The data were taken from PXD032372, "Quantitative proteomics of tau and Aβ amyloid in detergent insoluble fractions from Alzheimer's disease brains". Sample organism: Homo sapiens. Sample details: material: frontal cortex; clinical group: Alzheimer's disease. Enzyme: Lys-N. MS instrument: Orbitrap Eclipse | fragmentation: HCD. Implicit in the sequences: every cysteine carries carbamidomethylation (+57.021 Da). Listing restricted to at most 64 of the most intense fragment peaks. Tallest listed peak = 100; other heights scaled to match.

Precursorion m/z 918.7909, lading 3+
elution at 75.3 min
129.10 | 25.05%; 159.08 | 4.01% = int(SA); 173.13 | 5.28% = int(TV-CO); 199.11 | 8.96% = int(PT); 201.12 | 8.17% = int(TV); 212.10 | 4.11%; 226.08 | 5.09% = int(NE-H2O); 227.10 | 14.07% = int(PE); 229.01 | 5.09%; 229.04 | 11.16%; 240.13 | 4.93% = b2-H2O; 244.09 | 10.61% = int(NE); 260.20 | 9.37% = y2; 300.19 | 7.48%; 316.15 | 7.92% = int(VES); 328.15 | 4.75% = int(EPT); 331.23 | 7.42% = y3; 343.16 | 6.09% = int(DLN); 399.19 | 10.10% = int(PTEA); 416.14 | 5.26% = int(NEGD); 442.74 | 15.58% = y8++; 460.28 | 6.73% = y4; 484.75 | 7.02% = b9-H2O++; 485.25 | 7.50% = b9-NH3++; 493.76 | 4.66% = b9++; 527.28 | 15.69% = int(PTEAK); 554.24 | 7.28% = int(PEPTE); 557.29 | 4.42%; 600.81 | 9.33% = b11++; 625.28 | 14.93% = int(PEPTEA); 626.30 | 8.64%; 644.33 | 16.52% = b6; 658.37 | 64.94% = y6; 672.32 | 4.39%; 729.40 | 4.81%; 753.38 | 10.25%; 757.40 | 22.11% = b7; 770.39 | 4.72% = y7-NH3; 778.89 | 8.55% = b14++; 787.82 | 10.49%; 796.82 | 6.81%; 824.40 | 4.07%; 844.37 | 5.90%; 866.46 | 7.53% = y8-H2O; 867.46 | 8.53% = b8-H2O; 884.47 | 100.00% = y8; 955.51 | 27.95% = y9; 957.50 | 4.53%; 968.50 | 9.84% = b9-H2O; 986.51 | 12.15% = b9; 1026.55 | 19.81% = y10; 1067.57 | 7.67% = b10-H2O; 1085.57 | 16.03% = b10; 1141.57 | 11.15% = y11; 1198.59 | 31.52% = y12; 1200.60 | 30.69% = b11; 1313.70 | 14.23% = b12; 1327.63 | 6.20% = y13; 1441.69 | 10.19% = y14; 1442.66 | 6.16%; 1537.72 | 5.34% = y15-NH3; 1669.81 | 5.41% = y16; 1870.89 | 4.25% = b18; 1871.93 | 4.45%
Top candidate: KEVESALQTVDLNEGDAAPEPTEAKL
Conf.: 99%
PTMs: none
Calculated monoisotopic mass: 2753.3607 Da
Mass error: -3.6 ppm
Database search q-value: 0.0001
Precursor neutral mass: 2753.351 Da